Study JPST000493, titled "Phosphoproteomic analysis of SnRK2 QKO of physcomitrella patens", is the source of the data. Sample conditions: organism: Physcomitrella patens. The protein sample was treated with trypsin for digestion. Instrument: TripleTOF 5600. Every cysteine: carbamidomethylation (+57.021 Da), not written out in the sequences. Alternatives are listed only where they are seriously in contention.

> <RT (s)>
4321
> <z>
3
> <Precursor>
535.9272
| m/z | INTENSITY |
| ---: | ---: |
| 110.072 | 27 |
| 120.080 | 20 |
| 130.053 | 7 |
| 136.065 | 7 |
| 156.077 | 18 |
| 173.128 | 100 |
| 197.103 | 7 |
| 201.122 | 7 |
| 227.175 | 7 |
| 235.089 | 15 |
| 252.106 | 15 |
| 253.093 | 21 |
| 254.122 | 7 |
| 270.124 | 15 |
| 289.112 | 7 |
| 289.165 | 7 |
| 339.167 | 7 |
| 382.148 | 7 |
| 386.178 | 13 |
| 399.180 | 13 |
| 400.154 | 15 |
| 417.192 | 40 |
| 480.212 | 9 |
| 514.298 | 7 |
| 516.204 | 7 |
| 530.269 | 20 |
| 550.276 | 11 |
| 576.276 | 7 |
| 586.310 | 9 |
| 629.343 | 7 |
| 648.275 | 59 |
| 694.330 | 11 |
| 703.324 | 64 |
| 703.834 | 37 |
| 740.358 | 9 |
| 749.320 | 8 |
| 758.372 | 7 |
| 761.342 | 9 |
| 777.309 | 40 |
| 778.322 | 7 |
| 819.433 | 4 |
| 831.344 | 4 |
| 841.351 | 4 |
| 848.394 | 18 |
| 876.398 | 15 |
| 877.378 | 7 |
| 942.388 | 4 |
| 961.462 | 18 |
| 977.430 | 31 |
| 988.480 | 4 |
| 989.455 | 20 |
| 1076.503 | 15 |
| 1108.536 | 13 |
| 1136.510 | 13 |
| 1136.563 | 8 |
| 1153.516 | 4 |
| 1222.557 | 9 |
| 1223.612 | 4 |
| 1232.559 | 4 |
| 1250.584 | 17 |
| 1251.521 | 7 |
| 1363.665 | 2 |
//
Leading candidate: SLGGRDFDEVLFNH
How sure: 0.99
Could also be: none
Mods: none
Neutral mass: 1604.760 Da
Peptide ends: one end was not made by the enzyme
Order taken from the database: S1-L2, G3-D8
Peak labels: [(110.072, "H immonium"), (120.080, "F immonium"), (156.077, "y1"), (173.128, "a2"), (201.122, "b2"), (253.093, "y2-NH3"), (270.124, "y2"), (386.178, "int(GGRD)"), (399.180, "y3-H2O"), (400.154, "y3-NH3"), (417.192, "y3"), (480.212, "b9-H2O 2+"), (530.269, "y4"), (629.343, "y5"), (694.330, "y12-H2O 2+"), (703.324, "y12 2+"), (740.358, "y6-H2O"), (758.372, "y6"), (848.394, "b8"), (977.430, "b9"), (1076.503, "b10")]